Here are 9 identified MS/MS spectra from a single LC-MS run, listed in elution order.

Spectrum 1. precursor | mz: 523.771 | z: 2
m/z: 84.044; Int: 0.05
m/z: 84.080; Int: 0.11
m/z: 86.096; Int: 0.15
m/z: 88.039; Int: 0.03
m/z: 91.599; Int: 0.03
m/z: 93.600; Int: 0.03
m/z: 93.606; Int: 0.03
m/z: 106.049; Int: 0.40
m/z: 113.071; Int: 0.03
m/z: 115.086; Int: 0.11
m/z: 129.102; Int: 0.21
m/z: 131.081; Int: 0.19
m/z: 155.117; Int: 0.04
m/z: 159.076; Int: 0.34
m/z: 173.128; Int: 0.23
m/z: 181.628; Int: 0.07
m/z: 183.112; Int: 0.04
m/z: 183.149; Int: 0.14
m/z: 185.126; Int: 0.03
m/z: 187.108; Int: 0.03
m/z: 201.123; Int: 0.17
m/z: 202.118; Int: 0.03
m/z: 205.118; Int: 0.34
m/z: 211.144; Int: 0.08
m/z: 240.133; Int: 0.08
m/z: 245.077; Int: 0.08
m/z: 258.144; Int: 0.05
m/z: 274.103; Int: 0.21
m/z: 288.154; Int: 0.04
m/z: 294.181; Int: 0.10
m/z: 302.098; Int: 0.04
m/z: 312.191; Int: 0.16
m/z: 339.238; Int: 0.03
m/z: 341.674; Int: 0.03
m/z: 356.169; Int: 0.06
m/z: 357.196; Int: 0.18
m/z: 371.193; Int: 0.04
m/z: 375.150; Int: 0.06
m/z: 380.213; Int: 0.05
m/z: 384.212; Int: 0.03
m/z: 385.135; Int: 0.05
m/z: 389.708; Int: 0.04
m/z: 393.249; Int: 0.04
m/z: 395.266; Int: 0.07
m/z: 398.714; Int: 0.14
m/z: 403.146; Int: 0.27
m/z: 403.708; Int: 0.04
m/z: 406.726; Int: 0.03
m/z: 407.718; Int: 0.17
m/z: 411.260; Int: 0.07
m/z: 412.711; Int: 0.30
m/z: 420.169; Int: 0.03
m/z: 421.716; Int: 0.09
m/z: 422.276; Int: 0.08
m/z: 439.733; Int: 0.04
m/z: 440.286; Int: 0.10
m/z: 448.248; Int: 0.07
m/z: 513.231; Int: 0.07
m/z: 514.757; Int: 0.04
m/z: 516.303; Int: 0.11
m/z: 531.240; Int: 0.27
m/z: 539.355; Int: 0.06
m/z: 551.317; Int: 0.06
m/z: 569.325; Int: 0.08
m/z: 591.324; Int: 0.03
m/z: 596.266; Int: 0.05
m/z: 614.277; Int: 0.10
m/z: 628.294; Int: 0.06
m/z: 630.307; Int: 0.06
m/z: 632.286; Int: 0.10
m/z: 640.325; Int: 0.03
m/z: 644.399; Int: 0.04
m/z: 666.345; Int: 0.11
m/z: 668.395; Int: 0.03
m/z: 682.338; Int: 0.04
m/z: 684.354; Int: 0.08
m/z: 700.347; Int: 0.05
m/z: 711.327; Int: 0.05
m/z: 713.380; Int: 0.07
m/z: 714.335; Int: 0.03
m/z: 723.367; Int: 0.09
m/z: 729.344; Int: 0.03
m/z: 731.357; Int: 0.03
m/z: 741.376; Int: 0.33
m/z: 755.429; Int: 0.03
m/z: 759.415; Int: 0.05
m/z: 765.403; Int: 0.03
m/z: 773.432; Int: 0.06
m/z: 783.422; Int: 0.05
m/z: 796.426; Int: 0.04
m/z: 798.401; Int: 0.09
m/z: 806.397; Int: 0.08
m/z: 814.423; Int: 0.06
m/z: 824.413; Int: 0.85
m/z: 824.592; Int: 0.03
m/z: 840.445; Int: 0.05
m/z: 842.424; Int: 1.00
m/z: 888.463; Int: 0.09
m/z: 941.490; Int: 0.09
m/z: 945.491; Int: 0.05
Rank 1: TGDEKPITVS
Estimated confidence: very high
Alternatives: nothing close
Theoretical neutral mass: 1045.5292 Da; Intensity explained: 69%
Explained peaks: immonium E-H2O 84.044, immonium K-NH3 84.080, immonium L/I 86.096, y1-H2O+ 88.039, y1+ 106.049, a2+ 131.081, b2+ 159.076, int. TV-CO 173.128, int. TV-H2O 183.112, int. PI-CO 183.149, y2-H2O+ 187.108, int. TV 201.123, y2+ 205.118, int. PI 211.144, int. EK-H2O 240.133, int. DE 245.077, int. EK 258.144, b3+ 274.103, y3-H2O+ 288.154, int. PIT-H2O 294.181, int. GDE 302.098, int. PIT 312.191, int. KPI 339.238, b7++ 371.193, a4+ 375.150, b4-H2O+ 385.135, b4+ 403.146, int. PITV 411.260, b8-H2O++ 412.711, b8++ 421.716, int. KPIT 440.286, b5-H2O+ 513.231, y5+ 516.303, b5+ 531.240, b6+ 628.294, y6+ 644.399, a7+ 713.380, b7-H2O+ 723.367, b7+ 741.376, y7-H2O+ 755.429, y7+ 773.432, b8-H2O+ 824.413, b8+ 842.424, y8+ 888.463, b9+ 941.490, y9+ 945.491

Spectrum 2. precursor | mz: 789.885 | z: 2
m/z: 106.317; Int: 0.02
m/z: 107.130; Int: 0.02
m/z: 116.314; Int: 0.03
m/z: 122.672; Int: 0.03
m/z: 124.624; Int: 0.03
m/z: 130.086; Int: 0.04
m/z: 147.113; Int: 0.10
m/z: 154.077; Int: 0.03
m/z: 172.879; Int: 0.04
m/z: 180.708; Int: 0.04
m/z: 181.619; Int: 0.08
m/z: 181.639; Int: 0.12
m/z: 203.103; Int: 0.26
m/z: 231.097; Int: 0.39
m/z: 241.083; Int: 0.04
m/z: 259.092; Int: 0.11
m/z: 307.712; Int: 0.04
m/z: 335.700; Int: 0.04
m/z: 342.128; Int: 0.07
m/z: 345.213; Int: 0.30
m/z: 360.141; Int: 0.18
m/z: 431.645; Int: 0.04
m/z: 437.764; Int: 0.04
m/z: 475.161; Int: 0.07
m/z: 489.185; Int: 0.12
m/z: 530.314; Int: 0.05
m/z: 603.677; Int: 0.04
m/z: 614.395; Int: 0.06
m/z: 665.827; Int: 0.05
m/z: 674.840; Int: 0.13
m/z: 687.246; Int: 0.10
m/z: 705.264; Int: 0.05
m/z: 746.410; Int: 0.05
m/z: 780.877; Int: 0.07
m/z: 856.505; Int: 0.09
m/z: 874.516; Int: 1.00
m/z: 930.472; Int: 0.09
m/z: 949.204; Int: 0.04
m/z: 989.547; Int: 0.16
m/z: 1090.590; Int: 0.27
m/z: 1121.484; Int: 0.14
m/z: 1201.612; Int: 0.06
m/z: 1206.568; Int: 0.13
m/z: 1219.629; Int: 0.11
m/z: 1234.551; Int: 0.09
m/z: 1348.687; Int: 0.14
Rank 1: TEEETDPYRIPTK
Estimated confidence: very high
Alternatives: nothing close
Theoretical neutral mass: 1577.7573 Da; Intensity explained: 83%
Explained peaks: y1-NH3+ 130.086, y1+ 147.113, a2+ 203.103, b2+ 231.097, int. EE-H2O 241.083, int. EE 259.092, b3-H2O+ 342.128, y3+ 345.213, b3+ 360.141, y7++ 437.764, b4+ 489.185, y5+ 614.395, y11-H2O++ 665.827, y11++ 674.840, b6-H2O+ 687.246, b6+ 705.264, p-H2O++ 780.877, y7-H2O+ 856.505, y7+ 874.516, y8+ 989.547, y9+ 1090.590, b9+ 1121.484, y10-H2O+ 1201.612, a10+ 1206.568, y10+ 1219.629, b10+ 1234.551, y11+ 1348.687

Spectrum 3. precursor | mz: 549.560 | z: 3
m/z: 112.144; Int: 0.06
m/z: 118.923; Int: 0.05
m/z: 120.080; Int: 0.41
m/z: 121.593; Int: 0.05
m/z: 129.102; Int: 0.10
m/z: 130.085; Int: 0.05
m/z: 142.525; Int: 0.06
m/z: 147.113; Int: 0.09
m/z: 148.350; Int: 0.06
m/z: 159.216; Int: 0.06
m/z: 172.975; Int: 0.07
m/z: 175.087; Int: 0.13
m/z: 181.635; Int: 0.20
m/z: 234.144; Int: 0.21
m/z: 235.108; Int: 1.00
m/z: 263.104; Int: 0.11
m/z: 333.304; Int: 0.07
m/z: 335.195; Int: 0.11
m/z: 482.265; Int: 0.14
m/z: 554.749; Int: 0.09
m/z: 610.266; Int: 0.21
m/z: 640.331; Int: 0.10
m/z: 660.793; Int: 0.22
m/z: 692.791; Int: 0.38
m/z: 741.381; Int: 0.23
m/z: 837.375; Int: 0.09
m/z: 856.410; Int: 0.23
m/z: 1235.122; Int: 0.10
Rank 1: DFM(ox)EDHN(deam)TGTFTSK
Estimated confidence: very high
Alternatives: nothing close
Theoretical neutral mass: 1645.6566 Da; Intensity explained: 79%
Explained peaks: immonium F 120.080, y1-H2O+ 129.102, y1-NH3+ 130.085, y1+ 147.113, y2+ 234.144, a2+ 235.108, b2+ 263.104, y3+ 335.195, y4+ 482.265, y10++ 554.749, y11-H2O++ 610.266, y6+ 640.331, y12-CH4SO++ 660.793, y12++ 692.791, y7+ 741.381, y8+ 856.410

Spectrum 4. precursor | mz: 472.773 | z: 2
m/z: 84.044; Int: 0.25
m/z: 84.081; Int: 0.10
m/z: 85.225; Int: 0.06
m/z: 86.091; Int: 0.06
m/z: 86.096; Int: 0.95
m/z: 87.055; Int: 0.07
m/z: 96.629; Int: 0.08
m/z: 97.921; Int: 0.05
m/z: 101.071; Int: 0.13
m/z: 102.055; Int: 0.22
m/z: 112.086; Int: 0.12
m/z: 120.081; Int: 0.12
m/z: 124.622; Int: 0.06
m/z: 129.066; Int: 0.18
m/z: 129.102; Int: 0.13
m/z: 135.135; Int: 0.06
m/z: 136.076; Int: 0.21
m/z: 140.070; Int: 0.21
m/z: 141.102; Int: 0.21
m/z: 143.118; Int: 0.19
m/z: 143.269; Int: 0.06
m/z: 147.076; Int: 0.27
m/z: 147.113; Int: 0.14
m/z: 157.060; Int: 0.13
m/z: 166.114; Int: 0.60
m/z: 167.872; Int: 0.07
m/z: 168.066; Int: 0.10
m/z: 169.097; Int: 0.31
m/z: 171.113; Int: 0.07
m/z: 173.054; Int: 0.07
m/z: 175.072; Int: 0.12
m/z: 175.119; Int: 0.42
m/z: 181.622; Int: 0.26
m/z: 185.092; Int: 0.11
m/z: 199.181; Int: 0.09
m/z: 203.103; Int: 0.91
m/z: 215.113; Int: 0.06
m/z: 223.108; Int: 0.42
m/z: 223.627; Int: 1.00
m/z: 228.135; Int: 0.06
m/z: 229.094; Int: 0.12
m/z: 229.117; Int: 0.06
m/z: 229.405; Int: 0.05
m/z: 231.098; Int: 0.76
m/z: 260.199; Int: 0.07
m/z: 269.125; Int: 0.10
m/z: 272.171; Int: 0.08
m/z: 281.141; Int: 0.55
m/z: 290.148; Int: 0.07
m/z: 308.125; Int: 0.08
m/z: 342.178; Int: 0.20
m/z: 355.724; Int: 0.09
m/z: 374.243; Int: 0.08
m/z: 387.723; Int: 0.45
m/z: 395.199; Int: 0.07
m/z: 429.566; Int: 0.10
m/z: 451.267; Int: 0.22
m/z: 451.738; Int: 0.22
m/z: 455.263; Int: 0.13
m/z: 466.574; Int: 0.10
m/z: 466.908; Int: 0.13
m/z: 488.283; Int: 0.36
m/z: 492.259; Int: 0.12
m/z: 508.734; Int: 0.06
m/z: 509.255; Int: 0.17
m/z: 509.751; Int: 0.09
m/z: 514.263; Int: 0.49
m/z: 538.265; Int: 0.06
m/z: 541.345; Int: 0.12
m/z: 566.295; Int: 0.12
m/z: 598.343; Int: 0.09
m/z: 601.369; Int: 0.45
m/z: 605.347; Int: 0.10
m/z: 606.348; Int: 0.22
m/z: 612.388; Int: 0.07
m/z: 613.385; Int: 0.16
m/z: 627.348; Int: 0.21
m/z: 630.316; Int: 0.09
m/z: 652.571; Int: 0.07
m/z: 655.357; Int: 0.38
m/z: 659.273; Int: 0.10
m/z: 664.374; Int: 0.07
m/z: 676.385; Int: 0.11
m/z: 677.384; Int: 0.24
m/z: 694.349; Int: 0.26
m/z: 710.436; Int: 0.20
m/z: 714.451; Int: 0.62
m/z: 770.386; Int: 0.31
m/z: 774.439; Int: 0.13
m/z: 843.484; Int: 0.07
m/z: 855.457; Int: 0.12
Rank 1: TELINNLK
Estimated confidence: very high
Alternatives: nothing close
Theoretical neutral mass: 943.5338 Da; Intensity explained: 30%
Explained peaks: immonium E-H2O 84.044, immonium K-NH3 84.081, immonium L/I 86.096, immonium N 87.055, immonium E 102.055, y1-H2O+ 129.102, y1+ 147.113, a2+ 203.103, b2+ 231.098, y2+ 260.199, int. INN 342.178, y3+ 374.243, int. LINN 455.263, y4+ 488.283, y5+ 601.369, y6+ 714.451, y7+ 843.484

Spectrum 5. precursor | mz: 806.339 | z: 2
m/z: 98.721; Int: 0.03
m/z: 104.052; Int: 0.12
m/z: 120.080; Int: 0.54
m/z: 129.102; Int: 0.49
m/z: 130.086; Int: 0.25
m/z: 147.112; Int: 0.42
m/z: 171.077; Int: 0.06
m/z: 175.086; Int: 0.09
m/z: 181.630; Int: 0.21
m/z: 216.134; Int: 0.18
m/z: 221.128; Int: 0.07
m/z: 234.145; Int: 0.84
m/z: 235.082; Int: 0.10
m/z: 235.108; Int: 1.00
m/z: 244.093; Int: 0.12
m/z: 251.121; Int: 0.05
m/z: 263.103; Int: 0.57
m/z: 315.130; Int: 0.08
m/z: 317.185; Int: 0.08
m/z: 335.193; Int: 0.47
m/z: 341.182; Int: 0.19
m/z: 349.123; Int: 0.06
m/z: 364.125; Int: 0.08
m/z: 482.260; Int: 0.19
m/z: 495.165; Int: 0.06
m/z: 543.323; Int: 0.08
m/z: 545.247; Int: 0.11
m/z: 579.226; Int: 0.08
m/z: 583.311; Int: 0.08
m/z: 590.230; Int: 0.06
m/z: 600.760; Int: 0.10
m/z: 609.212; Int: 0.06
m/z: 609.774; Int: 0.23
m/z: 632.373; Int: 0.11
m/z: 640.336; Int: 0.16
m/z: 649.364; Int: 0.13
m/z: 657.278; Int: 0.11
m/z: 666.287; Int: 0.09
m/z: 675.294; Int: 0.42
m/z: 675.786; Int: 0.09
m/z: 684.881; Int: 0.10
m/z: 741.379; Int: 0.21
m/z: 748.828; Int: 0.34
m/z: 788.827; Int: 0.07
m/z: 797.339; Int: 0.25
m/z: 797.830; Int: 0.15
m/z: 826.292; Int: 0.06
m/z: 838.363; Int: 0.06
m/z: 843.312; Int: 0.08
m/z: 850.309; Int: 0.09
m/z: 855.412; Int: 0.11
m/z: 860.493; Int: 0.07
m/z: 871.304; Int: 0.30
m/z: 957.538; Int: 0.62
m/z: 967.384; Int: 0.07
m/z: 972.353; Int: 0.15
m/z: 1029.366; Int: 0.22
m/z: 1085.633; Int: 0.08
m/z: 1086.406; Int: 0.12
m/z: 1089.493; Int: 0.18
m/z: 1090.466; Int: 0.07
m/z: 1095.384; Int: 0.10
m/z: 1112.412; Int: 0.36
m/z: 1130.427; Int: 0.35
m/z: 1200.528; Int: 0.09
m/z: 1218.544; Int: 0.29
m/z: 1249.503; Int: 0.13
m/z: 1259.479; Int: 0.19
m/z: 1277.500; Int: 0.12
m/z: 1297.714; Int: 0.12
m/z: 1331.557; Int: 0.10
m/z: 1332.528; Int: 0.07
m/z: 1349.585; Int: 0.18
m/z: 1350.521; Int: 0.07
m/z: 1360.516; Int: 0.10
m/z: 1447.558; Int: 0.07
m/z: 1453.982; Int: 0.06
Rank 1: DFMED(-h2o)HNTGTFTSK
Estimated confidence: high
Alternatives: nothing close
Theoretical neutral mass: 1610.6671 Da; Intensity explained: 76%
Explained peaks: immonium M 104.052, immonium F 120.080, y1-H2O+ 129.102, y1-NH3+ 130.086, y1+ 147.112, y2-H2O+ 216.134, y2+ 234.145, int. D(-h2o)H 235.082, a2+ 235.108, b2+ 263.103, y3-H2O+ 317.185, y3+ 335.193, int. D(-h2o)HN 349.123, int. ED(-h2o)H 364.125, y4+ 482.260, int. MED(-h2o)H 495.165, y10++ 545.247, y5+ 583.311, y11-H2O++ 600.760, y11++ 609.774, y6+ 640.336, y12-H2O++ 666.287, y12++ 675.294, y7+ 741.379, y13++ 748.828, p-H2O++ 797.339, p-NH3++ 797.830, a7+ 843.312, y8+ 855.412, b7+ 871.304, b8+ 972.353, b9+ 1029.366, y10+ 1089.493, b10-H2O+ 1112.412, b10+ 1130.427, y11-H2O+ 1200.528, y11+ 1218.544, a11+ 1249.503, b11-H2O+ 1259.479, b11+ 1277.500, y12-H2O+ 1331.557, y12+ 1349.585, b12-H2O+ 1360.516, b13-H2O+ 1447.558

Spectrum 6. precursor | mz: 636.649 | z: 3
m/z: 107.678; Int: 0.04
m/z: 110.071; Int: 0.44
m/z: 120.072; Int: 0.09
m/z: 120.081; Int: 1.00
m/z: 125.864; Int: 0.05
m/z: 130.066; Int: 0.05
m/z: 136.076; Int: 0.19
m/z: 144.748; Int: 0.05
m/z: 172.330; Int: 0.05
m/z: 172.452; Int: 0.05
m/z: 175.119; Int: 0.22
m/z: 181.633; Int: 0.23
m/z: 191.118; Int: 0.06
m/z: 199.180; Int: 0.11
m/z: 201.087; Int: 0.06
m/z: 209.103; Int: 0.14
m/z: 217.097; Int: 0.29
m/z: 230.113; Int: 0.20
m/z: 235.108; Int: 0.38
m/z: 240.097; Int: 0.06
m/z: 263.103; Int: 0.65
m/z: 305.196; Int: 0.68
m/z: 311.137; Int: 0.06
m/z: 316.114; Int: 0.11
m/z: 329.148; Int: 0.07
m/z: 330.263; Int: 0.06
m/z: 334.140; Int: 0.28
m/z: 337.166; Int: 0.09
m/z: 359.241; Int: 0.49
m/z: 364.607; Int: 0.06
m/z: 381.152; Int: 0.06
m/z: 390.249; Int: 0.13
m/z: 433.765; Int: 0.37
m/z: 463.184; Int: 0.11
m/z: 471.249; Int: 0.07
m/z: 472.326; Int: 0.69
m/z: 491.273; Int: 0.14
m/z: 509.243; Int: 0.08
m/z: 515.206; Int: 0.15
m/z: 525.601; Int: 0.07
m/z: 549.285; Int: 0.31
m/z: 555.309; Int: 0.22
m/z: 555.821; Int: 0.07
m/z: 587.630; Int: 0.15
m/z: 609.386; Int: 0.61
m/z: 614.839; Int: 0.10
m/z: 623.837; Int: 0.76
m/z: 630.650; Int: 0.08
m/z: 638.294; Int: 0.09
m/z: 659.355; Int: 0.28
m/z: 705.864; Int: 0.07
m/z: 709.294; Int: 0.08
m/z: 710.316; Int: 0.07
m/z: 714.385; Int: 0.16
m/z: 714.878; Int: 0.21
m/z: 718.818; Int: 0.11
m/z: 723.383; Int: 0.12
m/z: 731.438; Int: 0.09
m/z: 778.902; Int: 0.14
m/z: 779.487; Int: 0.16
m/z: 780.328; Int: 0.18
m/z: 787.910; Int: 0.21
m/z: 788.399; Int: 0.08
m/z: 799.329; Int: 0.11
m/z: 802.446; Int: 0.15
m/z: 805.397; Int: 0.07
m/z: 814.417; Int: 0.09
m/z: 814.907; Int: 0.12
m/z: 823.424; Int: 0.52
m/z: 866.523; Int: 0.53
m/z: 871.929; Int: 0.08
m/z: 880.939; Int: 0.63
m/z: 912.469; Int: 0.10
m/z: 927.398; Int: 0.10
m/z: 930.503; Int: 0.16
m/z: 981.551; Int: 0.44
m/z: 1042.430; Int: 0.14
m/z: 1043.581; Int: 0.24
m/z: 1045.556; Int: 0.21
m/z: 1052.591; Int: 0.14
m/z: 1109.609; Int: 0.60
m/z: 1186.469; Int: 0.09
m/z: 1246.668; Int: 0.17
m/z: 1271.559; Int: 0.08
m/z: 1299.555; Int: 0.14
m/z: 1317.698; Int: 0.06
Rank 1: FDAEQAHGAN(deam)SGIHIALR
Estimated confidence: very high
Alternatives: nothing close
Theoretical neutral mass: 1906.9286 Da; Intensity explained: 78%
Explained peaks: immonium H 110.071, immonium F 120.081, y1+ 175.119, int. AE 201.087, int. AH 209.103, a2+ 235.108, b2+ 263.103, y5++ 305.196, int. AEQ-H2O 311.137, int. DAE 316.114, int. AEQ 329.148, b3+ 334.140, y3+ 359.241, int. HGAN(deam) 381.152, y7++ 390.249, y8++ 433.765, b4+ 463.184, y4+ 472.326, y9++ 491.273, y16+++ 549.285, y11++ 555.309, y17+++ 587.630, y5+ 609.386, y12-H2O++ 614.839, y12++ 623.837, p-H2O+++ 630.650, y13++ 659.355, y14-H2O++ 714.385, y14-NH3++ 714.878, b14++ 718.818, y14++ 723.383, y15-H2O++ 778.902, y7+ 779.487, y15++ 787.910, y16-H2O++ 814.417, y16-NH3++ 814.907, y16++ 823.424, y8+ 866.523, y17-H2O++ 871.929, y17++ 880.939, b9+ 927.398, y9+ 981.551, b10+ 1042.430, y10+ 1052.591, y11+ 1109.609, b12+ 1186.469, y12+ 1246.668, a13+ 1271.559, b13+ 1299.555, y13+ 1317.698

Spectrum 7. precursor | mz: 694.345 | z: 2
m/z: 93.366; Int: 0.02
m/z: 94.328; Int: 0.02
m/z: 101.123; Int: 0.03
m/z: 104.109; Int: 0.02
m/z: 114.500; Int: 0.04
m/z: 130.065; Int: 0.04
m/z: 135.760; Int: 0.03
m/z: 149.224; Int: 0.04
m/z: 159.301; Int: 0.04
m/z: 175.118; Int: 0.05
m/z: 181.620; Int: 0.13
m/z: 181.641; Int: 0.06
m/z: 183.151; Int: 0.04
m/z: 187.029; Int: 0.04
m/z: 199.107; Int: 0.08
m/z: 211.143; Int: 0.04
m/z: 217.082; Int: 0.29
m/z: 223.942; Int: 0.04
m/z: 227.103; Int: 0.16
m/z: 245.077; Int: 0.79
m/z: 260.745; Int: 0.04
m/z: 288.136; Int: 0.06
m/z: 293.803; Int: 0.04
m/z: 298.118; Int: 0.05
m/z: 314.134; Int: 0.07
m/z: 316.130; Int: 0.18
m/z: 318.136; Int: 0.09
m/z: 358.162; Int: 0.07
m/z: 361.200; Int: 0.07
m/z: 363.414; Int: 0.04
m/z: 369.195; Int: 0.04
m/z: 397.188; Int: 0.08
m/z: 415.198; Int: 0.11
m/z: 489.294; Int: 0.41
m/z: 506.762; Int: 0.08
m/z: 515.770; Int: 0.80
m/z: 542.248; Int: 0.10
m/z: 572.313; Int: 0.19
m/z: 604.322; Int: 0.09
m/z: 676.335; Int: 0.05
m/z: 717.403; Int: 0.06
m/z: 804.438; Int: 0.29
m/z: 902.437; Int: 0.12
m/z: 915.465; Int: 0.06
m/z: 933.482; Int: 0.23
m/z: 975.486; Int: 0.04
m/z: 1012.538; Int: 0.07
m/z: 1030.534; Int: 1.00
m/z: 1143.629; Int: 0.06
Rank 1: DELPESIDWRK
Estimated confidence: very high
Alternatives: nothing close
Theoretical neutral mass: 1386.6779 Da; Intensity explained: 76%
Explained peaks: int. LP-CO 183.151, int. PE-CO 199.107, int. LP 211.143, a2+ 217.082, int. PE 227.103, b2+ 245.077, int. PES 314.134, b3+ 358.162, int. IDW 415.198, y3+ 489.294, y8-H2O++ 506.762, y8++ 515.770, int. PESID 542.248, y9++ 572.313, y4+ 604.322, y5+ 717.403, y6+ 804.438, y7-H2O+ 915.465, y7+ 933.482, y8+ 1030.534

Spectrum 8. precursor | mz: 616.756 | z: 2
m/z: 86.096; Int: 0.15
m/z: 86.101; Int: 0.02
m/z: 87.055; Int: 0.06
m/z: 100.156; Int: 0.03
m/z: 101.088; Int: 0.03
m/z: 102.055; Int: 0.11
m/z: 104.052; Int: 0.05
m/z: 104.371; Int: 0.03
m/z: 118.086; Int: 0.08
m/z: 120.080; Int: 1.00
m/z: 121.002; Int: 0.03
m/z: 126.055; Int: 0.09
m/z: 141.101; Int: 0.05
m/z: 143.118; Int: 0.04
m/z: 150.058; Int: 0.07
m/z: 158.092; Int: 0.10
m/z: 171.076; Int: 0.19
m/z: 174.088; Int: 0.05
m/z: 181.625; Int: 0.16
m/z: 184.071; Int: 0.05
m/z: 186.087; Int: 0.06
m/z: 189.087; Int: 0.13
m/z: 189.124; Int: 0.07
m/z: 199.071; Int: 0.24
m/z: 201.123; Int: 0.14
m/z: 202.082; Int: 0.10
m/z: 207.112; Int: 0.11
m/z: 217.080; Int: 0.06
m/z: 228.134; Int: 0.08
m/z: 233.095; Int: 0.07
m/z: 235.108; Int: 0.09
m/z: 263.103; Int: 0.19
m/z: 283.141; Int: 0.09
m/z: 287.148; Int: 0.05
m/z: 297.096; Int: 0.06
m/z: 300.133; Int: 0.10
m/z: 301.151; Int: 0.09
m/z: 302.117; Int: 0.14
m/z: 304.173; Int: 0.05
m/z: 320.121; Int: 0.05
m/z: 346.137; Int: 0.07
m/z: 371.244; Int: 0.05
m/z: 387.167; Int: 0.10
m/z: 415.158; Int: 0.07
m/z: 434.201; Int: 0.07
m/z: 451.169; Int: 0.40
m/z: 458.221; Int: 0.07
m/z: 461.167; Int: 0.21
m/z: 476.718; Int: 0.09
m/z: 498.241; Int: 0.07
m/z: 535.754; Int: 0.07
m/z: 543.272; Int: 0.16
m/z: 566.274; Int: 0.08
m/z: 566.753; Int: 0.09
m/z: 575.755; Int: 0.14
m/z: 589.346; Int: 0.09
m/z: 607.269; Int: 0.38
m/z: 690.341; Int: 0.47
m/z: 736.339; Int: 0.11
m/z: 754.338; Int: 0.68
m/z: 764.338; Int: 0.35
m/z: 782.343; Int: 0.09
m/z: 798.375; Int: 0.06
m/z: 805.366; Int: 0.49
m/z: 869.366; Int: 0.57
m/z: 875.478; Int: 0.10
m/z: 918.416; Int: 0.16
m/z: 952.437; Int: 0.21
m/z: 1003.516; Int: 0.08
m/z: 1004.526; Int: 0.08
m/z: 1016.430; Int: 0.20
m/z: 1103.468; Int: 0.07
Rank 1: ESFDFRPGM(ox)M
Estimated confidence: very high
Alternatives: nothing close
Theoretical neutral mass: 1231.5002 Da; Intensity explained: 69%
Explained peaks: a1+ 102.055, immonium M 104.052, immonium F 120.080, y1+ 150.058, a2+ 189.087, b2-H2O+ 199.071, int. SF-CO 207.112, b2+ 217.080, y2-CH4SO+ 233.095, int. SF 235.108, int. FD 263.103, y2+ 297.096, int. PGM(ox) 302.117, b3-H2O+ 346.137, y4-CH4SO+ 387.167, y4+ 451.169, int. RPGM(ox) 458.221, b4-H2O+ 461.167, y5-CH4SO+ 543.272, int. FDFR 566.274, y5+ 607.269, y6-CH4SO+ 690.341, y6+ 754.338, b6-H2O+ 764.338, b6+ 782.343, y7-CH4SO+ 805.366, y7+ 869.366, b8-H2O+ 918.416, y8-CH4SO+ 952.437, y8+ 1016.430, y9+ 1103.468

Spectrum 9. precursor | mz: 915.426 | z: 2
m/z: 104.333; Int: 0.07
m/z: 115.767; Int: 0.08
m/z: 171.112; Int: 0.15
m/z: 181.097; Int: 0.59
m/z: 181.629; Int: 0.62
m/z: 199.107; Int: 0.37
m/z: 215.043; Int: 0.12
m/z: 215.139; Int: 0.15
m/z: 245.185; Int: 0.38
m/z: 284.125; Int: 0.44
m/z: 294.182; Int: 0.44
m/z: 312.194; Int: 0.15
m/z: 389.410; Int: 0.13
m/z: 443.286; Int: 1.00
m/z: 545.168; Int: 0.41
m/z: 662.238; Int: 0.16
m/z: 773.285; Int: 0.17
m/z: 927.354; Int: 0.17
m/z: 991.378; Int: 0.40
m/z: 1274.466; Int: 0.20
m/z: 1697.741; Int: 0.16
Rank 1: EGDNM(ox)VEEAPADIPTLL
Estimated confidence: high
Alternatives: nothing close
Theoretical neutral mass: 1828.8401 Da; Intensity explained: 79%
Explained peaks: int. PT-CO 171.112, int. PT-H2O 181.097, int. PT 199.107, int. TL 215.139, y2+ 245.185, int. PAD 284.125, int. IPT-H2O 294.182, int. IPT 312.194, y4+ 443.286, b5-H2O+ 545.168, b6+ 662.238, b7-H2O+ 773.285, b9+ 991.378, b12+ 1274.466

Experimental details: The sample was obtained from Arabidopsis thaliana. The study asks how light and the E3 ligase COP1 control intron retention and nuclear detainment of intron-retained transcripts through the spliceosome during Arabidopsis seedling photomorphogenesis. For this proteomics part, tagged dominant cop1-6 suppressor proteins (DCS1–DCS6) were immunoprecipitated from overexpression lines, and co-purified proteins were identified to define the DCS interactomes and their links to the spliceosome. Sample details: genotype: DCS1 overexpression (YFP tag); treatment: immunoprecipitation bait DCS1 (YFP tag). The protein sample was treated with trypsin for digestion. The fragmentation method was HCD, and the measurements were made on Orbitrap Fusion.